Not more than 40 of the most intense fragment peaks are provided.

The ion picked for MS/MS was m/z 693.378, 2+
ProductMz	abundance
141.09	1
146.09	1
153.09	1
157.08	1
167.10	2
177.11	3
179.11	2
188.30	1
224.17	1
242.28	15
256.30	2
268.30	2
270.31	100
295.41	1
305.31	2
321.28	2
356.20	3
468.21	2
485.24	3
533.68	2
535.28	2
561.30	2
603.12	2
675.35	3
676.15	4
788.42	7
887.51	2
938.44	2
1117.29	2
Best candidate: RAQEIEAATLAGR
Estimated probability: 70%
Neutral mass: 1384.741 Da
Marked peaks: b3 at 356.20, b4-NH3 at 468.21, b4 at 485.24, y8 at 788.42

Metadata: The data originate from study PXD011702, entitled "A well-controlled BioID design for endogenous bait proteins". Taxon: Homo sapiens. Conditions of this sample: strain: HCT116; material: cells; treatment: doxorubicin and biotin; dose: doxorubicin 1 µM; biotin 50 µM; time: 24 h; medium: McCoy's 5A with dialyzed FBS; extract: streptavidin enrichment of biotinylated proteins. Digestion protease: trypsin. Instrument | Q Exactive. Charge deconvolution was applied to those fragments whose charge was readable.